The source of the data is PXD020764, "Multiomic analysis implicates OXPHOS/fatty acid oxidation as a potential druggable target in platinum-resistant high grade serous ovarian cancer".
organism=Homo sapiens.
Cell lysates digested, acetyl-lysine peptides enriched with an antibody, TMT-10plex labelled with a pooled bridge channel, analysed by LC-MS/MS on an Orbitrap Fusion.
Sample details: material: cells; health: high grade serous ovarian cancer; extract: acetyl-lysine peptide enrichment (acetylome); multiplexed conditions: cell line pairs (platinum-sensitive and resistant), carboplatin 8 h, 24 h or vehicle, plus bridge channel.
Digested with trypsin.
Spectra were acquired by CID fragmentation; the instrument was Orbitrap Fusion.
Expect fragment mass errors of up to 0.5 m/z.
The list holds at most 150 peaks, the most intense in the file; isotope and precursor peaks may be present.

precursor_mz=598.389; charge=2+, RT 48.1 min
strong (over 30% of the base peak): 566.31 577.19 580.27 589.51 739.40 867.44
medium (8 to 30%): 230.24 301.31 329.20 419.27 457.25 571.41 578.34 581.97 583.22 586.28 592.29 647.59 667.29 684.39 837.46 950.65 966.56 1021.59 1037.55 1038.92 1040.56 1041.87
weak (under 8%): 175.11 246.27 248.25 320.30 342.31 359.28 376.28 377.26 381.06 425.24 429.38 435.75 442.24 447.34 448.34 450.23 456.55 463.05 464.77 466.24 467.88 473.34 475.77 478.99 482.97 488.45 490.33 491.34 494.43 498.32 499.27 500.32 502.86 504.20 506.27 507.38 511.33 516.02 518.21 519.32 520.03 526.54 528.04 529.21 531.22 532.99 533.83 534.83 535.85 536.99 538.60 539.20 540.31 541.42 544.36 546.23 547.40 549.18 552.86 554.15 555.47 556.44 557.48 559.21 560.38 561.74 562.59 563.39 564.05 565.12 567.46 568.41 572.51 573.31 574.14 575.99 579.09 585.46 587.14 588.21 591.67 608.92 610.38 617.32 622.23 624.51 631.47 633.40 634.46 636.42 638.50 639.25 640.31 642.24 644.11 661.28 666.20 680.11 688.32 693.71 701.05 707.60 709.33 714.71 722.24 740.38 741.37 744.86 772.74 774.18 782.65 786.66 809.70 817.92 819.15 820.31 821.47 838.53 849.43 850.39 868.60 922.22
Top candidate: [+229.1629]-VQPIK[+42.0106]LAR (confident)
Elemental formula: C52[13C]4H99N14[15N]O13 | Calculated monoisotopic mass: 1194.7651 Da | Matched intensity: 25% | Cleavages seen: 6 of 7 | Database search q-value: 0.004 | Protein: Small ribosomal subunit protein eS28 (RPS28, P62857) | Position in protein: 6-13 | Organism: Homo sapiens | Observed mass: 1194.763 Da | Residues whose order the peaks leave open: P3-I4
Marked peaks: y1 = 175.11 | a1 = 301.31 | b1 = 329.20 | b5^2 = 419.27 | b2 = 457.25 | precursor-H2O^2 = 589.51 | b4 = 667.29 | y6 = 739.40 | y6+i = 740.38 | b5 = 837.46 | b5+i = 838.53 | y7 = 867.44 | y7+i = 868.60 | b6 = 950.65 | b7 = 1021.59